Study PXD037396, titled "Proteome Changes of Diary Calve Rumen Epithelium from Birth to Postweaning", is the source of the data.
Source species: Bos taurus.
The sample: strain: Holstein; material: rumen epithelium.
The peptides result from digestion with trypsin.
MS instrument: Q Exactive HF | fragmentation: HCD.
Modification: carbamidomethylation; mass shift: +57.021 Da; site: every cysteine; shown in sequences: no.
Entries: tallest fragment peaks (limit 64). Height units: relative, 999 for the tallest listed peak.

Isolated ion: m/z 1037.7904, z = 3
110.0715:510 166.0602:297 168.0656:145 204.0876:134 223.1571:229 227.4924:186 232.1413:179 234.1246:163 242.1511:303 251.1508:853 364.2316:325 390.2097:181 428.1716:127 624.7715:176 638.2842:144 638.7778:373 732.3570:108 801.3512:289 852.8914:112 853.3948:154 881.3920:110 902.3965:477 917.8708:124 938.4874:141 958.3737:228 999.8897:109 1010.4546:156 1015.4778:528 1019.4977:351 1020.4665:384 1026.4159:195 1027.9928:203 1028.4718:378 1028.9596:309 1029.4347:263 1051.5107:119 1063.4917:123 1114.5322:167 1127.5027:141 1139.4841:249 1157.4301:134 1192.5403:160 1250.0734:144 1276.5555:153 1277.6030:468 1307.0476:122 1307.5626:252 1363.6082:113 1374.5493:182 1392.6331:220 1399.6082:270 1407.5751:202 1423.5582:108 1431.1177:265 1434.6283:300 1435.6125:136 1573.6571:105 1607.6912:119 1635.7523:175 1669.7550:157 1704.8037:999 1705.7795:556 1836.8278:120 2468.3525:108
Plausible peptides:
- LHLCNQDEEHMPSQDYVLTYNYEGR - 0.99
Elemental formula: C133H195N37O46S2 | Theoretical neutral mass: 3110.3498 Da | Mass error: -0.1 ppm | Explained intensity: 49% | Residues whose order the peaks leave open: L1-H2, C4-D7, P12-Q14, N21-E23, G24-R25
Annotation:
110.0715 510 Imm-H
166.0602 297 ?
168.0656 145 ?
204.0876 134 ?
223.1571 229 a_2
227.4924 186 ?
232.1413 179 y_2
234.1246 163 ?
242.1511 303 ?
251.1508 853 b_2
364.2316 325 b_3
390.2097 181 ?
428.1716 127 ?
624.7715 176 ?
638.2842 144 y_5
638.7778 373 b_10++
732.3570 108 ?
801.3512 289 y_6
852.8914 112 y_14++
853.3948 154 a_7
881.3920 110 b_7
902.3965 477 y_7
917.8708 124 b_15++
938.4874 141 ?
958.3737 228 ?
999.8897 109 ?
1010.4546 156 b_8
1015.4778 528 y_8
1019.4977 351 ?
1020.4665 384 ?
1026.4159 195 ?
1027.9928 203 ?
1028.4718 378 ?
1028.9596 309 ?
1029.4347 263 ?
1051.5107 119 ?
1063.4917 123 ?
1114.5322 167 y_9
1127.5027 141 ?
1139.4841 249 b_9
1157.4301 134 ?
1192.5403 160 ?
1250.0734 144 ?
1276.5555 153 b_10
1277.6030 468 y_10
1307.0476 122 ?
1307.5626 252 ?
1363.6082 113 ?
1374.5493 182 y_22++
1392.6331 220 y_11
1399.6082 270 ?
1407.5751 202 b_11
1423.5582 108 ?
1431.1177 265 y_23++
1434.6283 300 ?
1435.6125 136 ?
1573.6571 105 b_13-H2O
1607.6912 119 ?
1635.7523 175 ?
1669.7550 157 ?
1704.8037 999 y_14
1705.7795 556 ?
1836.8278 120 ?
2468.3525 108 ?